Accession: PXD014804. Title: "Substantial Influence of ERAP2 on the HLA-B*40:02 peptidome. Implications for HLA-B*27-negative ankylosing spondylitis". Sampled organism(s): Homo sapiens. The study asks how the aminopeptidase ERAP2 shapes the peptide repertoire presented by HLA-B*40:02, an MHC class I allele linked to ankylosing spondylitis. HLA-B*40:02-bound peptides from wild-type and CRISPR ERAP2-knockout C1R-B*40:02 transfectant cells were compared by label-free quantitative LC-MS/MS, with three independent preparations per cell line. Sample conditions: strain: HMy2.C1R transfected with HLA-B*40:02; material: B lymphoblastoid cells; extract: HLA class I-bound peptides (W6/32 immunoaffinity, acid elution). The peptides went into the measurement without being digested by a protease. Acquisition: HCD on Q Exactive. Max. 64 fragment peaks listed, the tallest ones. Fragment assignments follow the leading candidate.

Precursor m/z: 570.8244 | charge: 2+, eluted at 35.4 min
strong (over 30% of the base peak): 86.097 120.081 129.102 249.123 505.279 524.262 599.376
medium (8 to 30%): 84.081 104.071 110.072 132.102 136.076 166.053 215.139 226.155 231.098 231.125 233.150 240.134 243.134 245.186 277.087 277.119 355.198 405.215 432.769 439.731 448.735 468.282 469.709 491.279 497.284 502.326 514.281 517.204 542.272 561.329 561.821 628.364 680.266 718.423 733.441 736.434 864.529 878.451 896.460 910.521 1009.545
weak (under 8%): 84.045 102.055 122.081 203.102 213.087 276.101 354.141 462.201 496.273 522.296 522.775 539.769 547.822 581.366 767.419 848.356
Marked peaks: 132.102 y1, 245.186 y2, 502.326 y4, 599.376 y5, 736.434 y6, 864.529 y7, 432.769 y7++, 277.119 b2, 405.215 b3, 542.272 b4, 767.419 b6, 896.460 b7, 448.735 b7++, 1009.545 b8, 505.279 b8++, 581.366 y5-H2O, 718.423 y6-H2O, 524.262 b4-H2O, 878.451 b7-H2O, 439.731 b7-H2O++, 496.273 b8-H2O++, 249.123 a2, 514.281 a4, 561.821 parent-H2O++, 215.139 internal-EL-CO, 226.155 internal-PK, 243.134 internal-EL, 355.198 internal-PKE, 468.282 internal-PKEL, 84.045 Imm-E-H2O, 84.081 Imm-K-NH3, 86.097 Imm-L/I, 102.055 Imm-E, 110.072 Imm-H, 120.081 Imm-F
Rank 1: FEKHPKELI
Probability correct: 99%
PTMs: none
Monoisotopic mass: 1139.6339 Da
Precursor error: +0.3 ppm
Intensity explained: 65%
Bonds covered: 7 of 8
Protein: Large ribosomal subunit protein mL51 (MRPL51, Q4U2R6)
Location: 66-74
Measured neutral mass: 1139.634 Da
Order taken from the database: F1-E2
Likely interfering peptide: SEHYYPAQM(ox) (2+), giving 166.053 y1, 354.141 b3, 462.201 y4, 517.204 b4, 680.266 b5, 848.356 b7